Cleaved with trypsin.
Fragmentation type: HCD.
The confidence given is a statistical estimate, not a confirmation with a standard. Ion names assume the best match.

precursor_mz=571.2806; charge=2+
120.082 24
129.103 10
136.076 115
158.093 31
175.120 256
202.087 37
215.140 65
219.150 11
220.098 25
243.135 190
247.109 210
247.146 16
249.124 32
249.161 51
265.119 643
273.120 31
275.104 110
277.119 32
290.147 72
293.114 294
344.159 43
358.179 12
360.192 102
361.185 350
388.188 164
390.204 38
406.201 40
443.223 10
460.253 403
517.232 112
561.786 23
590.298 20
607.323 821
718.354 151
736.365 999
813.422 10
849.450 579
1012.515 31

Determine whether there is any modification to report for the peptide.
Yes, it carries deamidation on Q1.

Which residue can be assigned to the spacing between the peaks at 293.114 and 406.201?
With a residue mass of 113.084, leucine or isoleucine (L/I) matches the gap of 113.087.

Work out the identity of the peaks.
175.120  y1 +R
290.147  y2 +D
361.185  y3 +A
460.253  y4 +V
607.323  y5 +F
736.365  y6 +E
849.450  y7 +I
1012.515  y8 +Y
293.114  b2 +Q[Deamidated]Y
406.201  b3 +I
158.093  y1-NH3
273.120  y2-NH3
344.159  y3-NH3
443.223  y4-NH3
590.298  y5-NH3
718.354  y6-H2O
275.104  b2-H2O
388.188  b3-H2O
517.232  b4-H2O
265.119  a2
215.140  internal IE-CO
219.150  internal FV-CO
243.135  internal IE
247.146  internal FV
249.124  internal EF-CO
277.119  internal EF
390.204  internal IEF
120.082  Imm-F
136.076  Imm-Y

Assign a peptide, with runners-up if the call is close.
Q[Deamidated]YIEFVADR (0.99)

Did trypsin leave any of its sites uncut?
Zero.

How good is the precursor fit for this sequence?
Theory gives m/z 571.2798; the error is then +1.3 ppm.

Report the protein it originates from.
Ribonucleoside-diphosphate reductase subunit M2 B (RRM2B, Q7LG56), residues 284 to 292; number of other genes with the same peptide: 1.

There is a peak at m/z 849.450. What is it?
m/z 849.450: y7, the last 7 residues (IEFVADR), charge 1+.